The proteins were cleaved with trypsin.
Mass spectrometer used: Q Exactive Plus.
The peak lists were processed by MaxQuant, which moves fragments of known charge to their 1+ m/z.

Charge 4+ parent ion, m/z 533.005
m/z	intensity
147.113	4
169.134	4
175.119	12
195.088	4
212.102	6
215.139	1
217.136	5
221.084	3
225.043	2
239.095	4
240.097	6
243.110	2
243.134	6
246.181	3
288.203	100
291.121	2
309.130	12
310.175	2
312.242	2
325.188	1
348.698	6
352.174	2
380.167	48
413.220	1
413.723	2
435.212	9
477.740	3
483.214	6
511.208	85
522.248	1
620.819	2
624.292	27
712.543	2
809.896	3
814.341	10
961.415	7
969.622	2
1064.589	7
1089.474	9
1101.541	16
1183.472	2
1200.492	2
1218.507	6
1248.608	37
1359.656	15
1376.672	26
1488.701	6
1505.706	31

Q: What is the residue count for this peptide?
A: Its length is 17 residues.

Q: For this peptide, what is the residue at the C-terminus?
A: Arginine, written R.

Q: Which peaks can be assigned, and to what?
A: y2+ (288.20), b5+ (511.21), b4+ (380.17), y9+ (1248.61), y11+ (1505.71), b6+ (624.29), y10+ (1376.67), y8+ (1101.54), y10-NH3+ (1359.66), y1+ (175.12), b3+ (309.13), int IE (243.13), y11-NH3+ (1488.70), a5+ (483.21), y5++ (348.70), b2+ (195.09), y7++ (477.74), y12++ (809.90), int GNA (243.11), b3-H2O+ (291.12), a4+ (352.17), int IE-CO (215.14), y6++ (413.22)

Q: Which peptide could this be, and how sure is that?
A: HGNAMIEQFFEEHRDLR
Match probability: 99%